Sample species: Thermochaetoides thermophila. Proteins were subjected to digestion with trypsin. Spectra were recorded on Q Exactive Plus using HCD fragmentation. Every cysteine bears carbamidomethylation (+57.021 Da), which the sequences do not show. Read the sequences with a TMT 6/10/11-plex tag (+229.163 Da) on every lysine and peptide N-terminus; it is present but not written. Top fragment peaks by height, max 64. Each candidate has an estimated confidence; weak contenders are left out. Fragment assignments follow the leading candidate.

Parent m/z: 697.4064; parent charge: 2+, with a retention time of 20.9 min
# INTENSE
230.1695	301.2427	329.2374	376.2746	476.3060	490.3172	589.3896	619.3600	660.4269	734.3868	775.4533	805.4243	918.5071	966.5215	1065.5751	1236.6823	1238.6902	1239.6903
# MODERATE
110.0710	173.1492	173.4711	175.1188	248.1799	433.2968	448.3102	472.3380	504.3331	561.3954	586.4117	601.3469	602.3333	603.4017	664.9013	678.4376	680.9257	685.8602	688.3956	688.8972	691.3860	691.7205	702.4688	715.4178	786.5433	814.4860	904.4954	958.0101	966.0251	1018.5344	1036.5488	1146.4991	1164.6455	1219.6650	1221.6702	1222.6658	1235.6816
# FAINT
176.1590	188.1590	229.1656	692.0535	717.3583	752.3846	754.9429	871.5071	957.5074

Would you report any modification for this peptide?
The answer is yes: deamidation on N5.

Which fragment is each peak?
| m/z | ion |
|---|---|
| 376.27 | y1 +K |
| 490.32 | y2 +N |
| 619.36 | y3 +E |
| 734.39 | y4 +N(+0.98) |
| 805.42 | y5 +A |
| 918.51 | y6 +I |
| 1065.58 | y7 +F |
| 329.24 | b1 +V |
| 476.31 | b2 +F |
| 589.39 | b3 +I |
| 660.43 | b4 +A |
| 775.45 | b5 +N(+0.98) |
| 904.50 | b6 +E |
| 1018.53 | b7 +N |
| 601.35 | y3-18 |
| 602.33 | y3-17 |
| 717.36 | y4-17 |
| 301.24 | a1 |
| 448.31 | a2 |
| 561.40 | a3 |
| 688.40 | prec-18^2+ |
| 688.90 | prec-17^2+ |
| 230.17 | tag ion |

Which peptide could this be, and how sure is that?
VFIAN(+0.98)ENK
Estimated probability: 0.99

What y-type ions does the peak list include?
y1, y2, y3, y4, y5, y6 and y7.

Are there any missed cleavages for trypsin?
None were missed.

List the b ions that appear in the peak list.
b1, b2, b3, b4, b5, b6 and b7.